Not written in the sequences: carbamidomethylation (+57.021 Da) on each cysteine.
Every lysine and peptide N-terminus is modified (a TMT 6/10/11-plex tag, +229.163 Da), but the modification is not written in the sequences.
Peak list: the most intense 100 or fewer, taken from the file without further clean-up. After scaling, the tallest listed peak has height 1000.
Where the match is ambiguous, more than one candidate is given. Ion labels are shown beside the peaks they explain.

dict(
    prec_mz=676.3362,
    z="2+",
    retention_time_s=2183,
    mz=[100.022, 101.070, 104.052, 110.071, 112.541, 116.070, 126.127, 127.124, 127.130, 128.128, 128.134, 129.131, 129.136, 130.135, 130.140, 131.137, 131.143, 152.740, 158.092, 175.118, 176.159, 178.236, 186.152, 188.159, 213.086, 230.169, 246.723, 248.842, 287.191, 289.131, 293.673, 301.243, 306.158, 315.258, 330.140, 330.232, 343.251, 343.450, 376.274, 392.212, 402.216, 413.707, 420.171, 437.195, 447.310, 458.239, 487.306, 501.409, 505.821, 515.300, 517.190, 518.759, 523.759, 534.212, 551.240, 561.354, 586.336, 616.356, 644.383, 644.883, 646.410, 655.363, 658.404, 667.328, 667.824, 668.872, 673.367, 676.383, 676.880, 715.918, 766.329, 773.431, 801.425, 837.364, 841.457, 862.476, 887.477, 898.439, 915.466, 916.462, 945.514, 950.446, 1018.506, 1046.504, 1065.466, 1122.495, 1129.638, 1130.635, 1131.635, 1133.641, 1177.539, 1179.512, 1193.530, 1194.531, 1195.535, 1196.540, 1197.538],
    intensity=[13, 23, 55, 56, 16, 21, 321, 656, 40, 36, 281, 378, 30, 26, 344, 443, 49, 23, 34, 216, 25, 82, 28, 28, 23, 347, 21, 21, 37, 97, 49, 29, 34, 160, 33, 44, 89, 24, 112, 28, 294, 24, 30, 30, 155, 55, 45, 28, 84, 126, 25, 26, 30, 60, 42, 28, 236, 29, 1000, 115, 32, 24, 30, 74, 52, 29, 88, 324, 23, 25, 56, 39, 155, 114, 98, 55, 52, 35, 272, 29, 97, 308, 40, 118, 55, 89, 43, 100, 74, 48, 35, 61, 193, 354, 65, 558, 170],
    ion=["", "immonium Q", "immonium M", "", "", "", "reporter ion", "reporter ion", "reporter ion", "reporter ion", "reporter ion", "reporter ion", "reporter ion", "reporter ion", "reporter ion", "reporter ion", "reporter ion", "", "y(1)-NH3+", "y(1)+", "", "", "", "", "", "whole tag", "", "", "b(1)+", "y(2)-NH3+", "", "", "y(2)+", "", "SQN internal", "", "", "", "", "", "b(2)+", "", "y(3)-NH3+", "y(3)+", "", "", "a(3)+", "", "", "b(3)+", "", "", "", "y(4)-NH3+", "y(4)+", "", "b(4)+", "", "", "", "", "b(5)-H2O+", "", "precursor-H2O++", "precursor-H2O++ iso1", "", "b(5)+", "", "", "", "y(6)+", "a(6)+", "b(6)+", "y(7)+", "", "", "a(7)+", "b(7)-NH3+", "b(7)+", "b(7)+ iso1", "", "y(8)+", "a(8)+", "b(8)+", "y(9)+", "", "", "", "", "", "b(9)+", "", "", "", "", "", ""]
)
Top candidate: GDIASQNMMR - near certain
PTMs: only the fixed ones | Formula: C51[13C]4H95N16[15N]O18S2 | Calculated mass: 1350.6587 Da | Observed mass: 1350.658 Da | Stretches of unproven order: none

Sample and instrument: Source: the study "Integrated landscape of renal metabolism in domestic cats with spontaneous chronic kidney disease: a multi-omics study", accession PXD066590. In terms of species, the sample is from Felis catus. The sample: material: kidney cortex. Protein digestion was performed with trypsin. Instrument = Orbitrap Fusion Lumos.